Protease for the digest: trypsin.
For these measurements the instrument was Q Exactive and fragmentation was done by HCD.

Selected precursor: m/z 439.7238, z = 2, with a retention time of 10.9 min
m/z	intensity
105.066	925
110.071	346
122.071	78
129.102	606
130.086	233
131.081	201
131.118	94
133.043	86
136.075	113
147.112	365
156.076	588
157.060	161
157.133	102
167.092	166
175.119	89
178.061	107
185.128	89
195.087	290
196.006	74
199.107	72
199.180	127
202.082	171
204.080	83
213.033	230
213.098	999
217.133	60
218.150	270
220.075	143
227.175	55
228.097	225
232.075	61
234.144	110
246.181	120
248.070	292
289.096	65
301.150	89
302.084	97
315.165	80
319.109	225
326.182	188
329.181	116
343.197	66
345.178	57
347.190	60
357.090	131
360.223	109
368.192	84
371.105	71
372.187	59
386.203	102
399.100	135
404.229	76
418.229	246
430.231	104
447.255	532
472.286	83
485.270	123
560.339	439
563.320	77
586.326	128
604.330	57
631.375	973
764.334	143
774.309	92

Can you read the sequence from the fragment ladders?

The precursor ion at m/z 439.7238 carries charge 2+, so its neutral mass is 877.433 Da.

y series, reading in from the C-terminus, initial value water plus a proton (19.018):
y1 147.112: +128.094 = K
y2 246.181: +99.069 = V
y3 360.223: +114.042 = N
y4 447.255: +87.032 = S
y5 560.339: +113.084 = L/I
y6 631.375: +71.036 = A
Subtract the last y ion from the whole peptide (MH+): 247.07 = perhaps C(+57.02) + S (order unknown)

b ladder (N-terminus first), start = proton (1.007):
b2 248.070: +247.063 = perhaps C(+57.02) + S (order unknown)
b3 319.109: +71.039 = A

What the steps support is [247.063 Da]ALSNVK; they leave the rest open. Any L could be I.

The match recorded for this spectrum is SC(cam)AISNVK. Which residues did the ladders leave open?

Gap 247.063 -> SC(cam) (247.063)
Whole peptide: calculated 877.433 Da, measured 877.433.

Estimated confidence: high
Fragment assignments: {"129.102": "y1-H2O", "130.086": "y1-NH3", "133.043": "imm. C(cam)", "147.112": "y1", "220.075": "a2", "246.181": "y2", "248.070": "b2", "301.150": "internal-SNV", "315.165": "internal-ISN", "319.109": "b3", "343.197": "y3-NH3", "360.223": "y3", "386.203": "internal-AISN", "430.231": "y4-NH3", "447.255": "y4", "560.339": "y5", "631.375": "y6"}